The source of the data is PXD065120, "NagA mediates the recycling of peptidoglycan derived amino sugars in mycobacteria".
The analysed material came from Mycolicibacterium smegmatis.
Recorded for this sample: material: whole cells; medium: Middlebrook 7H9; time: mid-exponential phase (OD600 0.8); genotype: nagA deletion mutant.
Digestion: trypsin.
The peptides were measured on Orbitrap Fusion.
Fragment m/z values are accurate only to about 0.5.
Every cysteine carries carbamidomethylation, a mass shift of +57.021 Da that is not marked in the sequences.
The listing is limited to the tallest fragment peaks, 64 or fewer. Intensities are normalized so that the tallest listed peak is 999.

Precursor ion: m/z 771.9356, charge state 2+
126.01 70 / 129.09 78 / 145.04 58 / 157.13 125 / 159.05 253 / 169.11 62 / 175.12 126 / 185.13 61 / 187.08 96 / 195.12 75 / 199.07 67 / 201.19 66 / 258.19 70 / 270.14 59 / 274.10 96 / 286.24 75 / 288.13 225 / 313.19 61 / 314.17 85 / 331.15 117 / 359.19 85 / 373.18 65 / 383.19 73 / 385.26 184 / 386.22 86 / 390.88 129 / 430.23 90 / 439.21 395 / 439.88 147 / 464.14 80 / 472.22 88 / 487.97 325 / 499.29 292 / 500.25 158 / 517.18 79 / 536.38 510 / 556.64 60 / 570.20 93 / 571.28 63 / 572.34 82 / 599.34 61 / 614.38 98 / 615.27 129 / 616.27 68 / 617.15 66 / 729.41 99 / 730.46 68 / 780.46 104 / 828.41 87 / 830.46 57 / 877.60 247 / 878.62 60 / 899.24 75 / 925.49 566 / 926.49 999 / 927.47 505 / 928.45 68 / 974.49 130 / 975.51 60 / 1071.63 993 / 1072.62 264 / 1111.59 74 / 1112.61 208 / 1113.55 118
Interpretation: SAELAPPPPLAPGGLR 0.98
PTMs: none | Molecular formula: C70H115N19O20 | Theoretical neutral mass: 1541.8566 Da | Bonds covered: 9 of 15 | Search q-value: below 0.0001 | Source protein: Ribonuclease J (rnj, A0QVT2) | Position in protein: 2-17 | Neutral mass: 1541.857 Da
Ions assigned: y(1) = 175.12, y(5) = 499.29, y(6) = 570.20, y(8) = 780.46, y(8) 2+ = 390.88, y(9) = 877.60, y(9) 2+ = 439.21, y(10) = 974.49, y(10) 2+ = 487.97, y(11) = 1071.63, y(11) 2+ = 536.38, y(12) 2+ = 572.34, b(2) = 159.05, b(5) = 472.22, y(1)-H2O = 157.13, y(4)-NH3 = 385.26, b(4)-H2O = 383.19, a(4) = 373.18, b(3) or y(2) = 288.13, y(9) isotope = 878.62, y(10) isotope = 975.51, y(11) isotope = 1072.62